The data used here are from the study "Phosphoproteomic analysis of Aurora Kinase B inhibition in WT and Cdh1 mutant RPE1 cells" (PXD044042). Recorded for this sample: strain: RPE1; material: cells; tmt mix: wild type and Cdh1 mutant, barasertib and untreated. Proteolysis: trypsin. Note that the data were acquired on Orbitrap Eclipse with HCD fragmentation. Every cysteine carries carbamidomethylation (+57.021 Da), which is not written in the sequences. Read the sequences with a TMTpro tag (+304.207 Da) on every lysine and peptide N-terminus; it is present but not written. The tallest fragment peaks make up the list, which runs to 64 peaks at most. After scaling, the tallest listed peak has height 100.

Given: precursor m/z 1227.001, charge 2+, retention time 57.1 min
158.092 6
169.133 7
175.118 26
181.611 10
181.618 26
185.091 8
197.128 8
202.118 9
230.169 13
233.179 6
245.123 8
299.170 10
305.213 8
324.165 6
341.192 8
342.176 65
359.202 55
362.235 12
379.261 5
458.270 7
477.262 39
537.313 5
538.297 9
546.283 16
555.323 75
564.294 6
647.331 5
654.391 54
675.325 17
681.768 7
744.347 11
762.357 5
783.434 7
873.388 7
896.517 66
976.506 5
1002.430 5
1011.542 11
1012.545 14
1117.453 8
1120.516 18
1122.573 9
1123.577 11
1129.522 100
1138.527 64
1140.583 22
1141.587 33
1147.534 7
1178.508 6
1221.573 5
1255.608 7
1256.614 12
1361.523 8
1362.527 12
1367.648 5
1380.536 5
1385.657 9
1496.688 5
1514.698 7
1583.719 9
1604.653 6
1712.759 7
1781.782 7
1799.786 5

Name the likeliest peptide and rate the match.
GDS(ph)ES(ph)EEDEDLEVPVPSR (99%)

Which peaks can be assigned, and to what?
y1-NH3+ 158.09, int VP-CO 169.13, y1+ 175.12, int PS 185.09, int VP 197.13, y2-NH3+ 245.12, tag ion 305.21, y3-H2O+ 341.19, y3-NH3+ 342.18, y3+ 359.20, b1+ 362.24, y4+ 458.27, b2+ 477.26, y5-H2O+ 537.31, y5-NH3+ 538.30, b3-H3PO4+ 546.28, y5+ 555.32, y6+ 654.39, b4-H3PO4+ 675.33, y7+ 783.43, y8+ 896.52, y9+ 1011.54, y10-H2O+ 1122.57, y10-H2O+ isotope 1123.58, y10+ 1140.58, y11+ 1255.61

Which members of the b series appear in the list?
b1 and b2.

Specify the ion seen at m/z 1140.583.
The ion observed at m/z 1140.583 is y10+. It represents the last 10 residues (EDLEVPVPSR), charge 1+.